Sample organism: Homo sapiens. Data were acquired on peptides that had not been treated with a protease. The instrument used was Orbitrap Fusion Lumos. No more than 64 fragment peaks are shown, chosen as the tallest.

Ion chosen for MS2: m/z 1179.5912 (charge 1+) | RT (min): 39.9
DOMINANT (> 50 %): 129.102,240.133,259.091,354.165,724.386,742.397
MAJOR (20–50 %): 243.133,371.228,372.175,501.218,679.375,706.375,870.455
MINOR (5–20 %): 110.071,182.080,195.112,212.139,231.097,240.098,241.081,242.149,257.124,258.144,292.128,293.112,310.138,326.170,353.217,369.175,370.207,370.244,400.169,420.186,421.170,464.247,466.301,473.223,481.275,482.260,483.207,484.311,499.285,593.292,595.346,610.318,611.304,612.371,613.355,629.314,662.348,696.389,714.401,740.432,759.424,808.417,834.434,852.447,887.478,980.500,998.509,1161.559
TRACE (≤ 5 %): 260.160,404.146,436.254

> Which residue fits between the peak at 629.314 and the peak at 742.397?
It works out to 113.083, which fits leucine or isoleucine (L/I) (residue mass 113.084).

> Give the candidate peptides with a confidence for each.
1. EELEKLQQY | 99%

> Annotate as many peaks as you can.
y1 at 182.080, a2 at 231.097, internal-EK-H2O at 240.133, internal-LQ at 242.149, internal-EL at 243.133, internal-QQ at 257.124, internal-EK at 258.144, b2 at 259.091, y2-H2O at 292.128, y2 at 310.138, internal-LEK-H2O at 353.217, internal-LQQ at 370.207, internal-KLQ at 370.244, internal-LEK at 371.228, b3 at 372.175, y3-H2O at 420.186, a4 at 473.223, b4-H2O at 483.207, internal-LEKL at 484.311, internal-EKLQ at 499.285, b4 at 501.218, b5-H2O at 611.304, b5 at 629.314, y5-NH3 at 662.348, y5 at 679.375, a6 at 714.401, b6-H2O at 724.386, b6 at 742.397, y6 at 808.417, b7-H2O at 852.447, b7 at 870.455, b8-H2O at 980.500, b8 at 998.509